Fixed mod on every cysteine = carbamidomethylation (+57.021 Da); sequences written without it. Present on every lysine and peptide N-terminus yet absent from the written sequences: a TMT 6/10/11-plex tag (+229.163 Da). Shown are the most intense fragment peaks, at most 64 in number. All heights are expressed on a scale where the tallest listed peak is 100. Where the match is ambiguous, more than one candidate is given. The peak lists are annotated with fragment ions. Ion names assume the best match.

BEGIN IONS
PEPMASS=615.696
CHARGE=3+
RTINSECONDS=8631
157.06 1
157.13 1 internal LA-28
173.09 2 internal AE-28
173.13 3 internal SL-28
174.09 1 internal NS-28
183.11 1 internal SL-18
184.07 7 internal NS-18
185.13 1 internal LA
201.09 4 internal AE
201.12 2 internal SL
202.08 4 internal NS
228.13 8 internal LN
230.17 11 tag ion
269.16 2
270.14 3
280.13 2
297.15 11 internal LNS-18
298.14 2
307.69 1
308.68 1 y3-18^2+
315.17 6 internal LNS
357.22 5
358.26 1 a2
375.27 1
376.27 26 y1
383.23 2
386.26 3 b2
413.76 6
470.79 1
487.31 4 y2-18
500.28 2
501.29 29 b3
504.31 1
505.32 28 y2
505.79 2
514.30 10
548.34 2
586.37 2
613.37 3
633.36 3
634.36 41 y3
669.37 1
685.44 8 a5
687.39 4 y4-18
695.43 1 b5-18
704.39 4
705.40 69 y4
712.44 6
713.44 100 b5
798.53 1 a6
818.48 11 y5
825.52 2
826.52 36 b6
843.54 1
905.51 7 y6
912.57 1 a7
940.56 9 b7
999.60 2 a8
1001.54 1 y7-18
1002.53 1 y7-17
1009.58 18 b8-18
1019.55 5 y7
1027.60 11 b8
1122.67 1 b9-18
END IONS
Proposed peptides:
* GVDLVLNSLAEEK (firm)
Mods: only the fixed ones | Molecular formula: C76[13C]8H143N17[15N]2O26 | Share of listed intensity explained: 88% | Backbone bonds with an ion: 10 of 12 | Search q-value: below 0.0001 | Precursor neutral mass: 1844.066 Da

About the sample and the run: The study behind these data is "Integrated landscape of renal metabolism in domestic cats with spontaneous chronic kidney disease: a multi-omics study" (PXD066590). Taxon: Felis catus. Sample details: material: kidney cortex. Digestion enzyme: trypsin. Spectra from Orbitrap Fusion Lumos.